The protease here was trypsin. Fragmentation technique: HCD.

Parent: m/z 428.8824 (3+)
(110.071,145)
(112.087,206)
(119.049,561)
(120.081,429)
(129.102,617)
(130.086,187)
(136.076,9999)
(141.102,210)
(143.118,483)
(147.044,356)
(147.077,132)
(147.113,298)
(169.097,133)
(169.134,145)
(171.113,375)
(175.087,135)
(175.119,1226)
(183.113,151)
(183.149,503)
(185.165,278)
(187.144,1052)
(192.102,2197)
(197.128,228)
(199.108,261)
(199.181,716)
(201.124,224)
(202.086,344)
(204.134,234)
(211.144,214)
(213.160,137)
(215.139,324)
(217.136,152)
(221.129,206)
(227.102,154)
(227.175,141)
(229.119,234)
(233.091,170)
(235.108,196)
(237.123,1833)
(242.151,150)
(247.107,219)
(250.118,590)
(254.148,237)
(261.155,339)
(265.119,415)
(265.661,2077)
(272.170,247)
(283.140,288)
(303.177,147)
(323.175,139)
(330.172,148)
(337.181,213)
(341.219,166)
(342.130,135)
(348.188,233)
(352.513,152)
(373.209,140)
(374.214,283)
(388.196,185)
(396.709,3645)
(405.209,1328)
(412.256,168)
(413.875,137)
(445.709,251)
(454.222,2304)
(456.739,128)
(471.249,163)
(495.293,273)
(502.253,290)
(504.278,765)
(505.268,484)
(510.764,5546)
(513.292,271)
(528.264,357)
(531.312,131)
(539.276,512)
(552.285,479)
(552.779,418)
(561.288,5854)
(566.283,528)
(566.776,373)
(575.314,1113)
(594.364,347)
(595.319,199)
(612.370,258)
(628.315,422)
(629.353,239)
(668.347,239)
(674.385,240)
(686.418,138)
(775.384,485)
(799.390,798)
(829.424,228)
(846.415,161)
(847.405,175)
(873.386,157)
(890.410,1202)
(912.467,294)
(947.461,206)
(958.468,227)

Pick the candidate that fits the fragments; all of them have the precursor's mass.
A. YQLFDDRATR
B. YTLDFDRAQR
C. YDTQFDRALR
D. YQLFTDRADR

YTLDFDRAQR, labeled B. The b and y ion matches total 4 for A, 10 for B, 2 for C and 4 for D.

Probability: 99%
Annotated peaks: 112.09 -> R-NH3 immonium, 120.08 -> F immonium, 136.08 -> Y immonium, 175.12 -> y1, 187.14 -> int. TL-CO, 197.13 -> int. TL-H2O, 201.12 -> int. LD-CO, 215.14 -> int. TL, 229.12 -> int. LD, 237.12 -> a2, 247.11 -> b2-H2O, 265.12 -> b2, 265.66 -> y4++, 303.18 -> y2, 323.18 -> y5++, 374.21 -> y3, 388.20 -> y6-NH3++, 396.71 -> y6++, 445.71 -> y7-NH3++, 454.22 -> y7++, 502.25 -> y8-NH3++, 510.76 -> y8++, 513.29 -> y4-NH3, 552.29 -> y9-H2O++, 552.78 -> y9-NH3++, 561.29 -> y9++, 628.32 -> y5-NH3, 775.38 -> y6-NH3, 890.41 -> y7-NH3
Likely interfering peptide: VLQATVVAVGSGGK/3 at m/z 429.25, with 147.11 -> y1, 204.13 -> y2, 213.16 -> b2, 261.16 -> y3, 341.22 -> b3, 348.19 -> y4, 405.21 -> y5, 412.26 -> b4, 504.28 -> y6, 575.31 -> y7, 612.37 -> b6, 674.39 -> y8